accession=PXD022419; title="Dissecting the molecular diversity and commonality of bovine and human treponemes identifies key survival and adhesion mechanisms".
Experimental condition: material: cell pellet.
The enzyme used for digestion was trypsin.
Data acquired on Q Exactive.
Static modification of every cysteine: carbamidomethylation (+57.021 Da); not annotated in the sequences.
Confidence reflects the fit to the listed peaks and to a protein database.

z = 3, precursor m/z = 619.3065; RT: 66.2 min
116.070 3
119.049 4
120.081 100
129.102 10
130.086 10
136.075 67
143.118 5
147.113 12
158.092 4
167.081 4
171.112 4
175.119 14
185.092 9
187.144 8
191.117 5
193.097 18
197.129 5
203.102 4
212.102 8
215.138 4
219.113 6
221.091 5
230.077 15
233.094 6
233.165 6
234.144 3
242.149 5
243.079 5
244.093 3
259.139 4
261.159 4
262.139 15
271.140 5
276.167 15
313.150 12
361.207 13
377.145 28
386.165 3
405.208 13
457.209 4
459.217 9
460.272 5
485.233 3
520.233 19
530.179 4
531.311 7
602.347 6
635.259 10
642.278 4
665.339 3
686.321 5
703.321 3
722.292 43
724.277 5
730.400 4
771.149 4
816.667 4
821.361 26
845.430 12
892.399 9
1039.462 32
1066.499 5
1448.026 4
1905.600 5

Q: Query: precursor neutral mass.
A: The neutral mass is 1854.898 Da, from (m/z − 1.00728) × 3.

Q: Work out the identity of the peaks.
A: 147.113 (y1+ +K), 262.139 (y2+ +D), 361.207 (y3+ +V), 460.272 (y4+ +V), 531.311 (y5+ +A), 602.347 (y6+ +A), 730.400 (y8+ +GA), 845.430 (y9+ +D), 230.077 (b2+ +ND), 377.145 (b3+ +F), 129.102 (y1-H2O+), 130.086 (y1-NH3+), 143.118 (internal IG-CO), 171.112 (internal IG), 187.144 (internal TI-CO), 193.097 (internal GY-CO), 197.129 (internal TI-H2O), 215.138 (internal TI), 221.091 (internal GY), 233.165 (internal FI-CO), 242.149 (internal AAV), 244.093 (internal DGA), 261.159 (internal FI), 271.140 (internal GAAA), 120.081 (imm. F), 136.075 (imm. Y)

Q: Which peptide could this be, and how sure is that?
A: NDFISTIGYDGAAAVVDK
Probability correct: 99%
Lower-ranked matches: none in contention
Likely also present: EMITQTIFAVSDDETR [z=3] - 175.119 (y1+), 276.167 (y2+), 405.208 (y3+), 520.233 (y4+), 635.259 (y5+), 722.292 (y6+), 821.361 (y7+), 892.399 (y8+), 1039.462 (y9+)